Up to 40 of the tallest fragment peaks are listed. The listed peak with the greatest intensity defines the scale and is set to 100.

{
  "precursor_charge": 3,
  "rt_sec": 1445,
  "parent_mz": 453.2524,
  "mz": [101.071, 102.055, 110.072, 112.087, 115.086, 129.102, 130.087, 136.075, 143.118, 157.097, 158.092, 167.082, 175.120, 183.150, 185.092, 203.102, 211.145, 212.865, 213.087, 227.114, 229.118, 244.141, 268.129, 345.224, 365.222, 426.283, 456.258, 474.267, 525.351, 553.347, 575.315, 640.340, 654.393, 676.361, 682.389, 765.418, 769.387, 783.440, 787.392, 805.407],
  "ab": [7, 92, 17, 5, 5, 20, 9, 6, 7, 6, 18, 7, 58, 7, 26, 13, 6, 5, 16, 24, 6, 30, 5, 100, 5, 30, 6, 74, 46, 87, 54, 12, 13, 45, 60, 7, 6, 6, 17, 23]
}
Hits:
1. SRPLVETTEGIR: very strong, 99%
Error: -0.6 ppm; Explained intensity: 83%; Bond coverage: 7 of 11; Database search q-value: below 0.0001; Residues the ladder does not order: S1-R2, P3-V5, G10-I11
Fragment matches:
345.22,y3
102.06,immonium E
553.35,b5
474.27,y4
682.39,b6
175.12,y1
575.32,y5
525.35,a5
676.36,y6
244.14,b2
185.09,internal-TT-H2O
227.11,b2-NH3
805.41,y7
158.09,y1-NH3
787.39,y7-H2O
654.39,a6
203.10,internal-TT
183.15,internal-PL-CO
211.15,internal-PL
456.26,y4-H2O
783.44,b7
229.12,internal-VE
112.09,immonium R-NH3

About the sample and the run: Taxonomy: Microbacterium sp. Conditions of this sample: strain: HG3. The digestion used trypsin. Tandem mass spectra were obtained on Q Exactive HF.